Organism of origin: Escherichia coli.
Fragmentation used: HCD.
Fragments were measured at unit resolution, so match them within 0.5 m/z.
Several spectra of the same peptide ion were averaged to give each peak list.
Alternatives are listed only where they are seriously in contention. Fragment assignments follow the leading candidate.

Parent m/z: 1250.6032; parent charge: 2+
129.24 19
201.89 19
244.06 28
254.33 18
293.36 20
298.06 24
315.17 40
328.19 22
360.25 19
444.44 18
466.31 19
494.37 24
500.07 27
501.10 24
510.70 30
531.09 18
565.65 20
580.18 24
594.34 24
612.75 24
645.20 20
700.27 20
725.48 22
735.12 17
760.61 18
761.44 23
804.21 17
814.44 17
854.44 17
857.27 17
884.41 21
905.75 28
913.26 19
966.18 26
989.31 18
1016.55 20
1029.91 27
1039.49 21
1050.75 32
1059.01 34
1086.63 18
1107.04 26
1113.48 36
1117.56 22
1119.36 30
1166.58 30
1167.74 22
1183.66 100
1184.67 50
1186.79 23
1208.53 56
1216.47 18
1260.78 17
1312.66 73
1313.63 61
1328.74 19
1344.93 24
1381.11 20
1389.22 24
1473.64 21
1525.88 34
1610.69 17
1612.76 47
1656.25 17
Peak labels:
| m/z | ion |
|---|---|
| 244.06 | b2 |
| 298.06 | b3-NH3 |
| 315.17 | b3 |
| 725.48 | b7 |
| 884.41 | y7 |
| 1086.63 | y9 |
| 1166.58 | y10-NH3 |
| 1167.74 | y10-NH3 13C |
| 1183.66 | y10 |
| 1184.67 | y10 13C |
| 1312.66 | y11 |
| 1313.63 | y11 13C |
| 1525.88 | y13 |
| 1612.76 | y14 |
Best hit: ENALPVTYSNVEPSDFVQTFSR (90%)
Molecular formula: C111H166N28O38
Theoretical neutral mass: 2499.1918 Da
Matched intensity: 34%
Bonds covered: 9 of 21
Source protein: Signal peptidase I (lepB, P00803)
Position in protein: 178-199
Taxon: Escherichia coli
Stretches of unproven order: E1-N2, L4-T7, N10-V11, S14-D15, F16-R22